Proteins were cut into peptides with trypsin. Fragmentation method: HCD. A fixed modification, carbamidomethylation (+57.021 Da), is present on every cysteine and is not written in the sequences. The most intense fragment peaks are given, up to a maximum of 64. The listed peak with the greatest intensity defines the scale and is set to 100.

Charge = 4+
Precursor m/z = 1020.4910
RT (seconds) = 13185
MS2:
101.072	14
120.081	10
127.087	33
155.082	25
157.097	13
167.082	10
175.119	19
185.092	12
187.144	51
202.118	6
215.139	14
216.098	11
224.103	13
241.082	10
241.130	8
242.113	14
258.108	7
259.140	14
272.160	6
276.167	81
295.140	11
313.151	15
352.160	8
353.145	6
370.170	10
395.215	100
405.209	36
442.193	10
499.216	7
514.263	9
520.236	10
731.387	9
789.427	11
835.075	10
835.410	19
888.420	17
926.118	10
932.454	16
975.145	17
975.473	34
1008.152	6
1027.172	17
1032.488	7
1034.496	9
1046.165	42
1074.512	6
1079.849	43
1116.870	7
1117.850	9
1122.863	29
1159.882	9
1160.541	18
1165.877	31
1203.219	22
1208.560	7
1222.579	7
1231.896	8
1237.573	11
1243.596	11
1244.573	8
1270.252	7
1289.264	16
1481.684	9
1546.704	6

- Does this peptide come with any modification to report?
  The answer is no.

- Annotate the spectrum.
  175.119 is y1 | 276.167 is y2 | 405.209 is y3 | 520.236 is y4 | 789.427 is y6 | 395.215 is y6++ | 731.387 is y12++ | 932.454 is y16++ | 1032.488 is y18++ | 835.075 is y21+++ | 888.420 is y22+++ | 926.118 is y23+++ | 975.145 is y24+++ | 1008.152 is y25+++ | 1027.172 is y26+++ | 1046.165 is y27+++ | 1079.849 is y28+++ | 1122.863 is y29+++ | 1165.877 is y30+++ | 1208.560 is y31+++ | 1237.573 is y32+++ | 215.139 is b2 | 272.160 is b3 | 259.140 is y2-NH3 | 1034.496 is y8-NH3 | 1243.596 is y21-NH3++ | 187.144 is a2 | 127.087 is int GP-CO | 155.082 is int GP | 157.097 is int GV | 167.082 is int PS-H2O | 185.092 is int PS | 216.098 is int SQ | 224.103 is int GPS-H2O | 242.113 is int GPS | 258.108 is int QE | 295.140 is int PSQ-H2O | 313.151 is int PSQ | 370.170 is int GPSQ | 442.193 is int PSQE | 514.263 is int LRDE | 101.072 is Imm-Q | 120.081 is Imm-F | 835.410 is y21+++ 13C | 975.473 is y24+++ 13C

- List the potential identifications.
  TLGPSQEETGGVFLCPWRAEGGQCPSLLFDLRDETR
Probability: 99%
Other contenders: n/a

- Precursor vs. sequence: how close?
  The theoretical value, m/z 1020.4901, yields a relative error of +0.9 ppm.

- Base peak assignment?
  m/z 395.215: y6++, the last 6 residues (LRDETR), charge 2+.

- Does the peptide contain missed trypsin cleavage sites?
  The number of missed sites is 2: after R18 and R32.